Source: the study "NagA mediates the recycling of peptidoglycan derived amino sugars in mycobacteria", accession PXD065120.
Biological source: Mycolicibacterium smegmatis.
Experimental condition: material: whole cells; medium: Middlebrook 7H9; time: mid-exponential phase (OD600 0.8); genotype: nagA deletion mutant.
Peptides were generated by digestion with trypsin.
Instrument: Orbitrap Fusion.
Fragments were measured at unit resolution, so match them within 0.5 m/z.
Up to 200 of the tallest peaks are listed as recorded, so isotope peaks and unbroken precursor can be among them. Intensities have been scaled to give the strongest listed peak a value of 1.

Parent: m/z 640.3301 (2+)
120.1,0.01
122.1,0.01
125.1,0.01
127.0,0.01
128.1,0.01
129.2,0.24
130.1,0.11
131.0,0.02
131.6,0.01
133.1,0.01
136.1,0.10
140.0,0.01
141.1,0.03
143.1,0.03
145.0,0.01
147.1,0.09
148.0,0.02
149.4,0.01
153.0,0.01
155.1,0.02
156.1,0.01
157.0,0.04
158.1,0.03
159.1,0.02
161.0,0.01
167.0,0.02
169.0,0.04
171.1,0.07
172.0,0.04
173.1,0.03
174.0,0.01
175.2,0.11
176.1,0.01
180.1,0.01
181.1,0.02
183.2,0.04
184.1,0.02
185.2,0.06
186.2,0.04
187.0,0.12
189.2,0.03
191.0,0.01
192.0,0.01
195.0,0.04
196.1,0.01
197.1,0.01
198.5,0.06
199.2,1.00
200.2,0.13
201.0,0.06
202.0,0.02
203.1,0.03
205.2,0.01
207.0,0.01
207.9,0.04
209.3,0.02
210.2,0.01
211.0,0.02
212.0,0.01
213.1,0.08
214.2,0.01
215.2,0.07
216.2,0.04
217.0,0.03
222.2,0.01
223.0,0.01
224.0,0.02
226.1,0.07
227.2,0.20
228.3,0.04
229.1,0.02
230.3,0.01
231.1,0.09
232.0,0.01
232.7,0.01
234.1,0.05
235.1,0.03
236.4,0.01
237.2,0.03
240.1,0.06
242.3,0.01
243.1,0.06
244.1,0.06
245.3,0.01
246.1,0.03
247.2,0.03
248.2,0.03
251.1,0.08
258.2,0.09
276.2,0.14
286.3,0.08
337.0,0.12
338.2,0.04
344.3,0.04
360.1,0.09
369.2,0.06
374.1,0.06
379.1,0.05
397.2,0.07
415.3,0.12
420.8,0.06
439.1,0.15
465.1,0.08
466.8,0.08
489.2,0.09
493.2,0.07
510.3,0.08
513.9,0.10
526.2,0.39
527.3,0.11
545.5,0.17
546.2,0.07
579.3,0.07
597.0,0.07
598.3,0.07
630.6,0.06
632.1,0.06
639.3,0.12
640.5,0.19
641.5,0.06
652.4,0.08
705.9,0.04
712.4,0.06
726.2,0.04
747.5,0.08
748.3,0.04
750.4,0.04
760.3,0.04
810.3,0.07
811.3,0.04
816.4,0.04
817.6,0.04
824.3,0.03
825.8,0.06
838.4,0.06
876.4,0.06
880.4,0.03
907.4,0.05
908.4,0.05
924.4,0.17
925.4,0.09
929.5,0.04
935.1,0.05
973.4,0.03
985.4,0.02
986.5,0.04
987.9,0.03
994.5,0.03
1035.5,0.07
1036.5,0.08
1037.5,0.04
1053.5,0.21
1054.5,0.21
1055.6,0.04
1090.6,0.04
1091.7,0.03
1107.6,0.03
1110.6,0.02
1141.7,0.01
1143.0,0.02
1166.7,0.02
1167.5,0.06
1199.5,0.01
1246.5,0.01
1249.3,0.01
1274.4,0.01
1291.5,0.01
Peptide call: LIENGNISYEK
Confidence: 99%
PTMs: none
Formula: C56H90N14O20
Precursor mass error: +0.1 ppm
Cleavages seen: 6 of 10
Protein's organism: Mycolicibacterium smegmatis
Precursor neutral mass: 1278.646 Da
Residues whose order the peaks leave open: N4-I7
Matched peaks: 199.2 a2, 526.2 y4, 129.2 y1-H2O, 1053.5 y9, 227.2 b2, 924.4 y8, 439.1 y3, 276.2 y2, 136.1 imm(Y), 925.4 y8+i, 147.1 y1, 258.2 y2-H2O, 510.3 b5-NH3, 1036.5 y9-NH3, 1035.5 y9-H2O, 907.4 y8-NH3, 1037.5 y9-NH3+i, 986.5 b9-H2O